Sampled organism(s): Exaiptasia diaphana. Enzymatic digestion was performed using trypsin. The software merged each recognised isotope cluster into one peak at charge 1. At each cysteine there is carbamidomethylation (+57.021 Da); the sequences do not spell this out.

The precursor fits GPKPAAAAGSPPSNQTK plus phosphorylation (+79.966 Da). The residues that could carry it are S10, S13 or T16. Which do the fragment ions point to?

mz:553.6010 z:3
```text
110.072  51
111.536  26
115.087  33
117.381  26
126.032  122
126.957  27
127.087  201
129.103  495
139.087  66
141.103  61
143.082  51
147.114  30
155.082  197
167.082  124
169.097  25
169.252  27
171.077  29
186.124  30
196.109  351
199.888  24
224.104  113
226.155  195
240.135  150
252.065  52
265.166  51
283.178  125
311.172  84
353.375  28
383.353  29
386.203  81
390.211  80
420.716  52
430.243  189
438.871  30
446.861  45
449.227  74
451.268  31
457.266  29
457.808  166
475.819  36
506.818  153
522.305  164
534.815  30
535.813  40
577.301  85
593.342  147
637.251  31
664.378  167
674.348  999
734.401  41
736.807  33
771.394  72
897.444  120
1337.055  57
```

The residue carrying it is S10: GPKPAAAAGS[Phospho]PPSNQTK. y7^2+ at 386.203, y5 at 577.301 and y6 at 674.348 can be matched with the modification on S10, but not with it on S13. The ion evidence from y7^2+ at 386.203, y5 at 577.301 and y6 at 674.348 matches a modified S10 and not a modification on T16.

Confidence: confident
Ions assigned: 115.087 int AA-CO; 127.087 a2; 129.103 y1-H2O; 141.103 int PA-CO; 143.082 int AA; 147.114 y1; 155.082 b2; 169.097 int PA; 226.155 int PK; 240.135 int PAA; 265.166 b3-H2O; 283.178 b3; 311.172 int PAAA; 386.203 y7^2+; 420.716 y8-H3PO4^2+; 449.227 y9-H3PO4^2+; 451.268 b5; 522.305 b6; 577.301 y5; 593.342 b7; 664.378 b8; 674.348 y6; 771.394 y7; 897.444 y9-H3PO4